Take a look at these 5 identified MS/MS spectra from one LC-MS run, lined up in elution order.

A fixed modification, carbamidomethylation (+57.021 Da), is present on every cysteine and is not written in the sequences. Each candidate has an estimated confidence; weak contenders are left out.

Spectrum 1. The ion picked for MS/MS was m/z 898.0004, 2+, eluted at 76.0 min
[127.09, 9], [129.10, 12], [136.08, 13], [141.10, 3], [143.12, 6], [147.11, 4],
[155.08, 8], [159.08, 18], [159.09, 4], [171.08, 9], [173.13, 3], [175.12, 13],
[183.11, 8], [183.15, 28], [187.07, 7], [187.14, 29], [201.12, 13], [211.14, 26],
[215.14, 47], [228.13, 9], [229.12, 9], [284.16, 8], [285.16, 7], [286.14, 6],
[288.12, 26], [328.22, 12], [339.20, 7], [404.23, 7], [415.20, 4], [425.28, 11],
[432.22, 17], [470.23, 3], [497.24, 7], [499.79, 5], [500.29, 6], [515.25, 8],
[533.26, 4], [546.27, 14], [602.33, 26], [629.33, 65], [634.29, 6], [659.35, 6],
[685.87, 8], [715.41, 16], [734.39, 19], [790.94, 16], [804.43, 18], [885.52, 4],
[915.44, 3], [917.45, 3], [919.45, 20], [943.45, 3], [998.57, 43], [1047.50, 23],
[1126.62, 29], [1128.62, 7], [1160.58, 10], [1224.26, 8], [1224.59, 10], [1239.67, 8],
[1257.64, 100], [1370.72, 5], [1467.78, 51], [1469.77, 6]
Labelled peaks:
175.12	y1
404.23	y4
533.26	y5
804.43	y8
919.45	y9
1047.50	y10
1160.58	y11
1257.64	y12
629.33	y12²⁺
1370.72	y13
685.87	y13²⁺
1467.78	y14
734.39	y14²⁺
790.94	y15²⁺
215.14	b2
328.22	b3
425.28	b4
187.14	a2
159.08	int GT
173.13	int TV-CO
183.11	int TV-H2O
183.15	int LP-CO
187.07	int N[Deamidated]A
201.12	int TV
211.14	int LP
229.12	int VE
288.12	int N[Deamidated]AT
339.20	int PLQ
Putative IDs:
- TILPLPLQN[Deamidated]ATVEAGTR - 0.99

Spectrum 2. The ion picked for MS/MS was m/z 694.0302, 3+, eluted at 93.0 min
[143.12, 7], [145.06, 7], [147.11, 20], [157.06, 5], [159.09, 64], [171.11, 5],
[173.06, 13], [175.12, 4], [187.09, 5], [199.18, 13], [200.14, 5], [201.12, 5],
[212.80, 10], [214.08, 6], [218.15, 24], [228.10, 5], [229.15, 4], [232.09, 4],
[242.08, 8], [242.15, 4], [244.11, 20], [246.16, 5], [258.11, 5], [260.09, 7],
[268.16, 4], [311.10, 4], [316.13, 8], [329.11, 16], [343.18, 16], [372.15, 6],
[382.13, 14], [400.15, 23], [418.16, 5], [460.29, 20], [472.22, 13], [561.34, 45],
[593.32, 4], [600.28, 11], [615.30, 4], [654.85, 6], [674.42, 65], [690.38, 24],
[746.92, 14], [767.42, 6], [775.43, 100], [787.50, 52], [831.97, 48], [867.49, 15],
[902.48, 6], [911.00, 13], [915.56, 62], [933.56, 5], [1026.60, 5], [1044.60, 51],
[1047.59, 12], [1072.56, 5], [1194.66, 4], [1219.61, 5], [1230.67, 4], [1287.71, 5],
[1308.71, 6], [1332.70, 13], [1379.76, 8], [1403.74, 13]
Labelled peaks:
147.11	y1
218.15	y2
933.56	y8
1047.59	y9
1194.66	y10
1308.71	y11
654.85	y11²⁺
690.38	y12²⁺
746.92	y13²⁺
775.43	y14²⁺
831.97	y15²⁺
867.49	y16²⁺
911.00	y17²⁺
173.06	b2
260.09	b3
418.16	b5
200.14	y2-H2O
201.12	y2-NH3
902.48	y17-NH3²⁺
242.08	b3-H2O
329.11	b4-H2O
400.15	b5-H2O
145.06	a2
232.09	a3
242.15	int ALG
Putative IDs:
- DGSSALGLANFNAIRDFIAK - 0.99

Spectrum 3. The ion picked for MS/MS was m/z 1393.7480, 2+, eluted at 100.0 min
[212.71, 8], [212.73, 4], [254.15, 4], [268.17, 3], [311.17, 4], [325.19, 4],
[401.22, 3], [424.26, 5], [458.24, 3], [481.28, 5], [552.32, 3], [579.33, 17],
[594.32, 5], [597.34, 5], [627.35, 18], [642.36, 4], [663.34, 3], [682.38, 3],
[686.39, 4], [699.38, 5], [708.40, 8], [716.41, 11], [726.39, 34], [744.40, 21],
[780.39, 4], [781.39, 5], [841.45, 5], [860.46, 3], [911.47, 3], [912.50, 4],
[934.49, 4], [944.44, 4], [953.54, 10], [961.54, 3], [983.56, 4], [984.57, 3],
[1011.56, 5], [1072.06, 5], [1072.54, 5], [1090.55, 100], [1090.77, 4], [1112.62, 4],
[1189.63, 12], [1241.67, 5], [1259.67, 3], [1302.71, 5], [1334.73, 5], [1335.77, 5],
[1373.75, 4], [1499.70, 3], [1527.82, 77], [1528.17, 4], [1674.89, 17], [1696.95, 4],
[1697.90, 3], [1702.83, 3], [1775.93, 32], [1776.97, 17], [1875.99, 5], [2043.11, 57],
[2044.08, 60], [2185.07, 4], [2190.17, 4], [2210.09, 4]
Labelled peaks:
594.32	y6
780.39	y8
1090.55	y12
1189.63	y13
1302.71	y14
1373.75	y15
1527.82	y17
1674.89	y18
1775.93	y19
2043.11	y22
2190.17	y23
597.34	b8
744.40	b9
841.45	b10
912.50	b11
1011.56	b12
1112.62	b13
1259.67	b14
1696.95	b19
1072.54	y12-H2O
579.33	b8-H2O
726.39	b9-H2O
1241.67	b14-H2O
716.41	a9
254.15	int VPG
268.17	int PAV
311.17	int VPGG
Putative IDs:
- GLGAGLGAFPAVTFPGALVPGGVADAAAAYK - 0.90

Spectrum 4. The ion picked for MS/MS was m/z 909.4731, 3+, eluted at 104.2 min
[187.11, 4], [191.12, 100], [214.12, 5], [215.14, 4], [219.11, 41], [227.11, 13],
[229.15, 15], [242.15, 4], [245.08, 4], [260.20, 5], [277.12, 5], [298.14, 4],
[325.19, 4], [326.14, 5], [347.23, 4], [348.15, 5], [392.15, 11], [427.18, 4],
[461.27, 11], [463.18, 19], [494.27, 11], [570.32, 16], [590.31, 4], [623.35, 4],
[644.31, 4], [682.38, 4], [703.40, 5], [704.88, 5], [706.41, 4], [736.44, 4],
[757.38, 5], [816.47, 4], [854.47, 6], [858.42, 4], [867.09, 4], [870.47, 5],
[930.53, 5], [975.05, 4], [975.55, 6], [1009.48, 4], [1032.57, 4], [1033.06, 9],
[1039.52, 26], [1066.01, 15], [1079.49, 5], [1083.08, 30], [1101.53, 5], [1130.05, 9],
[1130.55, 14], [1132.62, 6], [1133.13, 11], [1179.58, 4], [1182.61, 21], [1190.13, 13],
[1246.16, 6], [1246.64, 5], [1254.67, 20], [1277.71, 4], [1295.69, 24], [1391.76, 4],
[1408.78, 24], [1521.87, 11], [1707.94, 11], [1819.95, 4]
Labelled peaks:
260.20	y2
347.23	y3
461.27	y4
590.31	y5
703.40	y6
816.47	y7
930.53	y8
1182.61	y10
1295.69	y11
1408.78	y12
704.88	y12²⁺
1521.87	y13
1707.94	y14
854.47	y14²⁺
975.05	y16²⁺
1032.57	y17²⁺
1083.08	y18²⁺
1132.62	y19²⁺
1190.13	y20²⁺
1254.67	y21²⁺
219.11	b2
348.15	b3
463.18	b4
1391.76	y12-NH3
191.12	a2
242.15	int LQ
245.08	int EN[Deamidated]
277.12	int FE
392.15	int FEN[Deamidated]
975.55	y16²⁺ 13C
1133.13	y19²⁺ 13C
Putative IDs:
- AFEN[Deamidated]VTDLQWLILDHNLLENSKI - 0.99

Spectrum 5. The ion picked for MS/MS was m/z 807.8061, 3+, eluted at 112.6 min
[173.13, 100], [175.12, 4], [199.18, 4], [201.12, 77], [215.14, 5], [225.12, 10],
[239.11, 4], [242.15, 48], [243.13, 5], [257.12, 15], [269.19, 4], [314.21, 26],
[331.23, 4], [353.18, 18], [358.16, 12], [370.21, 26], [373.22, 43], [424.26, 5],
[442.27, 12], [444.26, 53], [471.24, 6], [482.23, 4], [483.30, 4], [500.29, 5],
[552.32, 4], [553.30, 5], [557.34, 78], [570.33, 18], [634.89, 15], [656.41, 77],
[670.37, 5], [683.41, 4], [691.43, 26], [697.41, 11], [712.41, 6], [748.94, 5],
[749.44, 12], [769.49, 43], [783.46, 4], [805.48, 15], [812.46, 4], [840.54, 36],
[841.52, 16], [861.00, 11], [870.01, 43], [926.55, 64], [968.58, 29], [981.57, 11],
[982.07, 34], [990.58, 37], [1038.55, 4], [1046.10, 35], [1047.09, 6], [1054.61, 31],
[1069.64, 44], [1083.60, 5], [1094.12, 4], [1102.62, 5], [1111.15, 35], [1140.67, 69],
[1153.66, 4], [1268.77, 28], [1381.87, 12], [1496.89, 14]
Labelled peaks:
175.12	y1
373.22	y3
444.26	y4
557.34	y5
656.41	y6
769.49	y7
840.54	y8
968.58	y9
1069.64	y10
1140.67	y11
1268.77	y12
634.89	y12²⁺
1381.87	y13
691.43	y13²⁺
1496.89	y14
748.94	y14²⁺
805.48	y15²⁺
870.01	y16²⁺
926.55	y17²⁺
990.58	y18²⁺
1054.61	y19²⁺
1111.15	y20²⁺
201.12	b2
314.21	b3
442.27	b4
570.33	b5
683.41	b6
812.46	b7
1153.66	b10
861.00	y16-H2O²⁺
981.57	y18-H2O²⁺
982.07	y18-NH3²⁺
1046.10	y19-NH3²⁺
424.26	b4-H2O
552.32	b5-H2O
553.30	b5-NH3
173.13	a2
215.14	int IE-CO
225.12	int IE-H2O
242.15	int LQ
243.13	int IE
257.12	int QQ
358.16	int ELD
370.21	int LQQ
471.24	int IELD
483.30	int ILQQ
Putative IDs:
- SILQQIELDLKATQALVLAPTR - 0.99

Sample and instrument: Source species: Homo sapiens. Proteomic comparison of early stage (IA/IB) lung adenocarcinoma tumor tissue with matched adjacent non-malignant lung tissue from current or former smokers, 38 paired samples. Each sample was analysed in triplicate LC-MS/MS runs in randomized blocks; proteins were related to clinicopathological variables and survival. The spectra were recorded with HCD fragmentation.